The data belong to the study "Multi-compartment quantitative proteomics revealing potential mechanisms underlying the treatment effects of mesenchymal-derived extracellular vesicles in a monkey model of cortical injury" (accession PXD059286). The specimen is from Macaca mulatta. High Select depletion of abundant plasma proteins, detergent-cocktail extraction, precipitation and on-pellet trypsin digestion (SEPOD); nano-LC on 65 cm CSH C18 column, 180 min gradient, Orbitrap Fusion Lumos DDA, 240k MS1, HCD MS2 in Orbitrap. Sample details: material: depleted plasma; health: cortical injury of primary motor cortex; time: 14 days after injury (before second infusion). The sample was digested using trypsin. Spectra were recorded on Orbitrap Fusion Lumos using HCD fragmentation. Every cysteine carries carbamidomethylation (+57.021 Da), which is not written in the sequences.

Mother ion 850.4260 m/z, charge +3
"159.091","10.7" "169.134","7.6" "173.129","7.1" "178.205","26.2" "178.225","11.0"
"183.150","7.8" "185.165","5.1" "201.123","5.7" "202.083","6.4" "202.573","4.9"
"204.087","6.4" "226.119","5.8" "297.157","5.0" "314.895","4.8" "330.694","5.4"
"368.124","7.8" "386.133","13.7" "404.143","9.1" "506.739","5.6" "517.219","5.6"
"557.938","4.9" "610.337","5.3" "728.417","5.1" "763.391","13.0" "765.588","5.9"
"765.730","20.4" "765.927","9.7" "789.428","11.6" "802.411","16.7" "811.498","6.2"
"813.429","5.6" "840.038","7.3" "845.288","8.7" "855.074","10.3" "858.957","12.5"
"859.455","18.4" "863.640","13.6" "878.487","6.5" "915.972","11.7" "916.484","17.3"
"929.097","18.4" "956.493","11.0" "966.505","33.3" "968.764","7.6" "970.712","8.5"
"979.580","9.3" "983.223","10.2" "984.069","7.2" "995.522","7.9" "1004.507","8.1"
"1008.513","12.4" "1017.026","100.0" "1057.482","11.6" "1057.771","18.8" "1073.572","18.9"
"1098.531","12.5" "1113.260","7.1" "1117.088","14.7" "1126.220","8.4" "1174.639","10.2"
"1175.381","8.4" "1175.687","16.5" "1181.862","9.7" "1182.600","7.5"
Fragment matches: 789.428 y7, 802.411 y14^2, 858.957 y15^2 +I, 915.972 y16^2 +N, 966.505 y17^2 +T, 1017.026 y18^2 +T, 1073.572 y19^2 +L, 1117.088 y20^2 +S, 404.143 b4, 517.219 b5 +L, 1008.513 y18-NH3^2, 386.133 b4-H2O, 859.455 y15^2 isotope
Best match: DSNSLTTNIMEILRGDIVSSNNR (90%)
Modifications: none
Formula: C103H177N33O40S
Theoretical neutral mass: 2548.2551 Da
Mass error: +0.4 ppm
Share of listed intensity explained: 37%
Bonds covered: 8 of 22
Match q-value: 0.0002